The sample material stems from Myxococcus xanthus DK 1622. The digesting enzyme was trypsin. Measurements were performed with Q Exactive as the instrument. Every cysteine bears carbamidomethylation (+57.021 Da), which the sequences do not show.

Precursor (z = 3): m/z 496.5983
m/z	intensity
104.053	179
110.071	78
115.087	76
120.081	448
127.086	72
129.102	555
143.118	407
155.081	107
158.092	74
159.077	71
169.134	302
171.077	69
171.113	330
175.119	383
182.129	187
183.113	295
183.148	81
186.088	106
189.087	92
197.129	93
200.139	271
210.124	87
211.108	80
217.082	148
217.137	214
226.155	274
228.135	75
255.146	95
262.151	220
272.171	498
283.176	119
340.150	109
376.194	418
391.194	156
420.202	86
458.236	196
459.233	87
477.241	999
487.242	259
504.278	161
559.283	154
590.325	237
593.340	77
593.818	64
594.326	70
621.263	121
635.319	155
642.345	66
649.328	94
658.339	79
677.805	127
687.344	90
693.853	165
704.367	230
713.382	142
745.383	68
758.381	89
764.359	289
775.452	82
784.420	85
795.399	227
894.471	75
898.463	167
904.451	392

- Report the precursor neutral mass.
  The expression (m/z − 1.00728) × 3 evaluates to 1486.773 Da.

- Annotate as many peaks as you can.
  y4 at 477.24; y3 at 376.19; y1 at 175.12; y5 at 590.33; y6 at 704.37; y9-H2O++ at 458.24; b9 at 898.46; b2 at 217.08; b7 at 713.38; a2 at 189.09; y6-NH3 at 687.34; y7-NH3 at 758.38; y4-H2O at 459.23; b8 at 784.42; y1-NH3 at 158.09; b6 at 642.35

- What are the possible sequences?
  TDKPLSAANITSNR, 0.99